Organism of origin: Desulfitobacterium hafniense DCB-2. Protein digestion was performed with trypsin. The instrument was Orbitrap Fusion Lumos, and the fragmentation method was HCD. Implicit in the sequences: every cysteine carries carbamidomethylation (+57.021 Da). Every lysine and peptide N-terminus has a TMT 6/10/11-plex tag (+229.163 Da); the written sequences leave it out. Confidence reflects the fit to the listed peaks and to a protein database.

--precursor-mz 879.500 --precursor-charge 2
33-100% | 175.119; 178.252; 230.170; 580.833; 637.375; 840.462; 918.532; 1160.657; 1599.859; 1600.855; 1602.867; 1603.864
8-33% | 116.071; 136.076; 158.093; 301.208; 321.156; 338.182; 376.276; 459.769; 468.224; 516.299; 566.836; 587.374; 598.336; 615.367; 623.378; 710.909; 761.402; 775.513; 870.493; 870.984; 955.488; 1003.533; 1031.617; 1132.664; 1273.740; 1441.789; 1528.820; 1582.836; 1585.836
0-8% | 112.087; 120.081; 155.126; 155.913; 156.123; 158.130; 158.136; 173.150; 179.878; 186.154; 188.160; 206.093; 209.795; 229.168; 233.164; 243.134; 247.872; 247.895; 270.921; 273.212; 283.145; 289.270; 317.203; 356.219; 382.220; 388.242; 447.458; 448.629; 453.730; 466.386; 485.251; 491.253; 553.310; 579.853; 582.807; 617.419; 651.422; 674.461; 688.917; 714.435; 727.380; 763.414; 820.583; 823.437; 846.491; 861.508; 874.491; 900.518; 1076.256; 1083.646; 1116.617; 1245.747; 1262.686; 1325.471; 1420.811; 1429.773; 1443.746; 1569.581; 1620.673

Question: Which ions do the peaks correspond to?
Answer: y1 +R at 175.119, y2 +Y at 338.182, y3 +F at 485.251, y4 +L at 598.336, y5 +E at 727.380, y6 +L at 840.462, y7 +D at 955.488, y9 +KE at 1441.789, b1 +S at 317.203, b2 +K at 674.461, b4 +ED at 918.532, b5 +L at 1031.617, b6 +E at 1160.657, b6^2 at 580.833, b7 +L at 1273.740, b7^2 at 637.375, b8 +F at 1420.811, b8^2 at 710.909, y1-NH3 at 158.093, y2-NH3 at 321.156, y3-NH3 at 468.224, y6-NH3 at 823.437, b4-H2O at 900.518, a3 at 775.513, a6 at 1132.664, a7 at 1245.747, precursor-H2O^2 at 870.493, precursor-NH3^2 at 870.984, internal LE at 243.134, internal LEL at 356.219, imm. R-NH3 at 112.087, imm. F at 120.081, imm. Y at 136.076, whole tag at 230.170

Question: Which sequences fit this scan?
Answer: SKEDLELFYR (confidence 0.99)

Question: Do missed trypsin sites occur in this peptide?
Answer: 1: after K2.

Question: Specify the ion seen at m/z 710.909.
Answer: The m/z 710.909 peak is b8^2, meaning the first 8 residues (SKEDLELF), charge 2+.

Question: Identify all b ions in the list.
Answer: b1, b2, b4, b5, b6, b7 and b8.